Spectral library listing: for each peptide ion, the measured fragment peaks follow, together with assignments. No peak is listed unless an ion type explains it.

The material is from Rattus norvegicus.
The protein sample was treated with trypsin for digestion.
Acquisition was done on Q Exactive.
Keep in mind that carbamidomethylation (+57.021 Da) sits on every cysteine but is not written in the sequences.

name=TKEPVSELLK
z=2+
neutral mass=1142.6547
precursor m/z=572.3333
ProductMz	Height	Annotation
914.515	303	y8
896.499	132	y8-H2O
785.485	599	y7
639.373	71	int(PVSELL)
589.352	99	y5
526.284	166	int(PVSEL)
413.202	132	int(EPVS)
373.280	82	y3
359.194	371	b3
341.184	123	b3-H2O
330.164	96	int(SEL)
260.199	80	y2
230.150	370	b2
217.080	49	int(SE)
213.124	68	b2-NH3
212.138	104	b2-H2O
199.071	57	int(SE-H2O)
147.113	116	y1
130.087	77	y1-NH3
129.103	999	y1-H2O
END
Confidence: 99%

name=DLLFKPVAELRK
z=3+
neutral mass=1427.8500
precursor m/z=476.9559
ProductMz	Height	Annotation
940.593	39	y8
812.496	600	y7
795.485	35	b7-H2O
715.442	44	y6
616.374	118	y5
545.338	49	y4
470.800	42	y8(2+)
416.294	67	y3
406.750	57	y7(2+)
276.172	103	int(FK)
229.119	198	b2
201.122	999	a2
197.129	45	int(PV)
169.134	66	int(PV-CO)
147.113	70	y1
130.086	40	y1-NH3
129.102	574	y1-H2O
120.080	146	Imm-F
END
Confidence: 99%

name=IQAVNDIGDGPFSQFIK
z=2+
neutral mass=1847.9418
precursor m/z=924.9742
ProductMz	Height	Annotation
1607.805	149	y15
1437.721	231	y13
1323.657	126	y12
1208.616	208	y11
1095.555	541	y10
622.358	177	y5
313.188	732	b3
242.150	999	b2
225.123	176	b2-NH3
171.112	138	int(AV)
147.113	147	y1
120.080	185	Imm-F
END
Confidence: 99%